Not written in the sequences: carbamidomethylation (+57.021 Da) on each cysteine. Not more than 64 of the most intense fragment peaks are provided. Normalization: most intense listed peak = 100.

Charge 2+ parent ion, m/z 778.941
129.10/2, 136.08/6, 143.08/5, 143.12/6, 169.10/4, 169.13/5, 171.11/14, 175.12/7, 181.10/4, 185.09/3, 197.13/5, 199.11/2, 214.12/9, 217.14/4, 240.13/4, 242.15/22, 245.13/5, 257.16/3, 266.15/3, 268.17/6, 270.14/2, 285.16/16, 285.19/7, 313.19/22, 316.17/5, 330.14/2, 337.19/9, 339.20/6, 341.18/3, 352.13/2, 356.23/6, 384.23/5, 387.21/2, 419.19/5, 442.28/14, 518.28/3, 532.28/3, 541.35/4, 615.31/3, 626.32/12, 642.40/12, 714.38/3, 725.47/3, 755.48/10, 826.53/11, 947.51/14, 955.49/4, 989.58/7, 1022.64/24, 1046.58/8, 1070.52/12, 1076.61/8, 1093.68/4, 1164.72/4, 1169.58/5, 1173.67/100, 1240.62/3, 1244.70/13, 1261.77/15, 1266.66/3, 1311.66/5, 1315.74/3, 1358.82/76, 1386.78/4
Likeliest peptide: AVAAAPSYALTVPVAR [99%]
PTMs: none | Molecular formula: C71H117N19O20 | Theoretical neutral mass: 1555.8722 Da | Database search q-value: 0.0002 | Order taken from the database: A1-V2, Y8-A9, P13-A15
Peak labels: 136.08 [Imm-Y]; 143.08 [AA internal]; 143.12 [a2]; 169.10 [AP internal]; 169.13 [VP-CO internal]; 171.11 [b2]; 175.12 [y1]; 185.09 [PS internal]; 197.13 [VP internal]; 214.12 [AAA internal]; 240.13 [AAP internal]; 242.15 [b3]; 268.17 [PVA internal]; 285.19 [a4]; 313.19 [b4]; 356.23 [a5]; 384.23 [b5]; 419.19 [APSY internal]; 442.28 [y4]; 532.28 [PSYAL internal]; 541.35 [y5]; 642.40 [y6]; 755.48 [y7]; 989.58 [y9]; 1076.61 [y10]; 1173.67 [y11]; 1244.70 [y12]; 1315.74 [y13]; 1386.78 [y14]

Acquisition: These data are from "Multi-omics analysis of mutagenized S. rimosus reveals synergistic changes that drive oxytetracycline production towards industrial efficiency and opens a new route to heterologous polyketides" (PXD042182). Organism(s): Streptomyces rimosus subsp. rimosus. Experimental condition: material: cells. Protease used: trypsin. Which instrument? Q Exactive HF. The software merged each recognised isotope cluster into one peak at charge 1.